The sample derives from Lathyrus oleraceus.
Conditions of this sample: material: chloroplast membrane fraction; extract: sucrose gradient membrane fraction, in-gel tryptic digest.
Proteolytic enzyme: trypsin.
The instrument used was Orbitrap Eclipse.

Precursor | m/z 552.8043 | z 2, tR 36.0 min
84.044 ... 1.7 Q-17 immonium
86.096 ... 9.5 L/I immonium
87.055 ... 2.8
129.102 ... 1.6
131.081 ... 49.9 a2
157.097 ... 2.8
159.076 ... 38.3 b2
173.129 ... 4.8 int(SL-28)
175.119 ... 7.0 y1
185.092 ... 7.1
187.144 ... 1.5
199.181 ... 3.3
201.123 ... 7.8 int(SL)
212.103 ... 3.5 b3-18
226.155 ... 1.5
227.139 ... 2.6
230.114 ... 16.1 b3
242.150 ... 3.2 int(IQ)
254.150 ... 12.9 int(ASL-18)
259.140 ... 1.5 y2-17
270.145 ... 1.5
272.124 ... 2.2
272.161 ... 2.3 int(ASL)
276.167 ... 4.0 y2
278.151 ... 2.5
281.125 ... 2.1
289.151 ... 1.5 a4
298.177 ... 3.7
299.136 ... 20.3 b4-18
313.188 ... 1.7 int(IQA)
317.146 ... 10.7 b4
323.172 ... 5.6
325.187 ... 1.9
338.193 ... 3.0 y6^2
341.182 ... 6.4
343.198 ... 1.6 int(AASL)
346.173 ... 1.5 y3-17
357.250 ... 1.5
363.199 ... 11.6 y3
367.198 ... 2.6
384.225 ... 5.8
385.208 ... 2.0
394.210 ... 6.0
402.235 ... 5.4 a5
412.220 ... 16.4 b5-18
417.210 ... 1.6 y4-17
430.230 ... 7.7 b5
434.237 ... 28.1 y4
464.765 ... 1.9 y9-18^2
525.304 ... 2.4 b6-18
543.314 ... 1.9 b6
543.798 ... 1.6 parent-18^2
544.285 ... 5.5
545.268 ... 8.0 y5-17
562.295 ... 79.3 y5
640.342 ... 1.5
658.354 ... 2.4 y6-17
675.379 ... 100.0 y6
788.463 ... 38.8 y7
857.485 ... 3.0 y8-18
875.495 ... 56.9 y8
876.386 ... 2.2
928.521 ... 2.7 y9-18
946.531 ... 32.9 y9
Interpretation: SAASLIQASTR (prob. 99%)
Precursor error: +0.5 ppm; Explained intensity: 89%; Bonds covered: 9 of 10; Precursor neutral mass: 1103.594 Da